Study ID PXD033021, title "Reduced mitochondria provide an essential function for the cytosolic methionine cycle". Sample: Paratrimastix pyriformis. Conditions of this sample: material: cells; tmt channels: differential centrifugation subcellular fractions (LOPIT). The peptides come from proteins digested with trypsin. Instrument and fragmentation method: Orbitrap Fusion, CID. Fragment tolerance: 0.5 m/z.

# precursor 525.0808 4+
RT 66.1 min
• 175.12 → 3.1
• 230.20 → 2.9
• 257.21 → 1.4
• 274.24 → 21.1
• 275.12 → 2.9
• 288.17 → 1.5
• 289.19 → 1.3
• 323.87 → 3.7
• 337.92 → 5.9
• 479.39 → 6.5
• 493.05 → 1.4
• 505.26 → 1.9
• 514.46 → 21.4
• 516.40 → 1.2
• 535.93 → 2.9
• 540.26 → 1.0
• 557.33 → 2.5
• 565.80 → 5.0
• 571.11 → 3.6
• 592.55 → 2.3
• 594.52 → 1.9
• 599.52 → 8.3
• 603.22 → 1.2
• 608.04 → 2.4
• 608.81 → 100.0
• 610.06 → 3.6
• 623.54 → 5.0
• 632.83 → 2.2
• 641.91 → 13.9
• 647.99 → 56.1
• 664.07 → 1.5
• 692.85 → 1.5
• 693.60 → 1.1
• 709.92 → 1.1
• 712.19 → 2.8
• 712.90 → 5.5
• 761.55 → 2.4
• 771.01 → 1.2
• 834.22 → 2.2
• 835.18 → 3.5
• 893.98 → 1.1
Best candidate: [TMT6plex]-SK[TMT6plex]PGEIIK[TMT6plex]PGEVR, 99%
Mods: a TMT 6/10/11-plex tag on the N-terminus, a TMT 6/10/11-plex tag on K2 and a TMT 6/10/11-plex tag on K8
Monoisotopic mass: 2096.2926 Da
Precursor mass error: +0.7 ppm
Intensity explained: 57%
Bond coverage: 6 of 12
Source protein: DnaJ subfamily A member 2 (PAPYR_431, A0ABQ8UVP4)
Residues: 307-319
Organism: Paratrimastix pyriformis
Observed mass: 2096.294 Da
Residues the ladder does not order: S1-E5, P9-E11
Peak assignments:
mz,ion
175.12,y1
274.24,y2
479.39,b5²⁺
514.46,y7²⁺ or b8³⁺
535.93,b6²⁺
557.33,y5
571.11,y8²⁺
592.55,b7²⁺
608.81,b11³⁺
641.91,b12³⁺